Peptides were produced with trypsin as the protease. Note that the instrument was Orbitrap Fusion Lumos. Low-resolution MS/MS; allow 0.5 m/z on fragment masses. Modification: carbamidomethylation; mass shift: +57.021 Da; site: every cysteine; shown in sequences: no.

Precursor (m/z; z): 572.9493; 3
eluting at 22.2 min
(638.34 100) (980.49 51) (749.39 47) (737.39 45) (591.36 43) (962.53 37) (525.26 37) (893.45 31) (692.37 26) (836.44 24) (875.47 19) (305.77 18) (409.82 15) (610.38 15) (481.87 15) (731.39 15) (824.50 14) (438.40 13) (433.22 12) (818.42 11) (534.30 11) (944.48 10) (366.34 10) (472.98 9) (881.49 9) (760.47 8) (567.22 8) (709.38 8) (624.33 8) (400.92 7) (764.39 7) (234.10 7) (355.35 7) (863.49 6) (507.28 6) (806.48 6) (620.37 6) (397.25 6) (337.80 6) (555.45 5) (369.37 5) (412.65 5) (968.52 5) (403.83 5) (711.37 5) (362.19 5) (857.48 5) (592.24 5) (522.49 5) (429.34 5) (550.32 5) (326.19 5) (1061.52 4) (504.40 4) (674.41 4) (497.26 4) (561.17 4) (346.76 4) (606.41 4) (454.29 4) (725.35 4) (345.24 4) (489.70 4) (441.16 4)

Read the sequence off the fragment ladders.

A precursor at m/z 572.9493 with charge 3+ means a neutral mass of 1715.826 Da.

y ladder as read from the C-terminus, with water plus a proton (19.018) as the base:
y2 234.10: +215.08 = a gap that fits K/Q + S, or N + T (order open)
y3 362.19: +128.09 = K/Q
y4 433.22: +71.03 = A
y5 534.30: +101.08 = T
y6 591.36: +57.06 = G
y7 692.37: +101.01 = T
y8 749.39: +57.02 = G
y9 836.44: +87.05 = S
y10 893.45: +57.01 = G
y11 980.49: +87.04 = S
Gap from the last y ion to MH+: 736.34 = a gap (residues unknown)

From a start of one proton (1.007), the b ions read from the N-terminal end:
b 326.19: +325.18 = a gap (residues unknown)
b 397.25: +71.06 = A
b 454.29: +57.04 = G
b 525.26: +70.97 = A
b 638.34: +113.08 = L/I
b 737.39: +99.05 = V
b 824.50: +87.11 = S
b 881.49: +56.99 = G
b 968.52: +87.03 = S

Combined: [gap 325.18]AGALVSGSGTGTA(K/Q)[gap 215.08]. These steps give only the mass of each gap. Any L could be I.

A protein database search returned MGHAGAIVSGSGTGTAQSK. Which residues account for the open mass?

The gap of 325.18 is MGH, calculated 325.121.
The gap of 215.08 is SK, calculated 215.127.
Whole peptide: calculated 1715.826 Da, measured 1715.826.

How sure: very strong
Annotation: y(2) +SK (234.10), y(3) +Q (362.19), y(4) +A (433.22), y(5) +T (534.30), y(6) +G (591.36), y(7) +T (692.37), y(7)^2+ (346.76), y(8) +G (749.39), y(9) +S (836.44), y(10) +G (893.45), y(11) +S (980.49), b(3) +MGH (326.19), b(4) +A (397.25), b(5) +G (454.29), b(6) +A (525.26), b(7) +I (638.34), b(8) +V (737.39), b(9) +S (824.50), b(9)^2+ (412.65), b(10) +G (881.49), b(10)^2+ (441.16), b(11) +S (968.52), y(3)-NH3 (345.24), y(7)-H2O (674.41), y(8)-H2O (731.39), y(9)-H2O (818.42), y(9)-H2O^2+ (409.82), y(10)-H2O (875.47), y(10)-H2O^2+ (438.40), y(11)-H2O^2+ (481.87), y(12)-H2O (1061.52), b(6)-H2O (507.28), b(7)-H2O (620.37), b(10)-H2O (863.49), a(6) (497.26), a(7) (610.38), a(8) (709.38)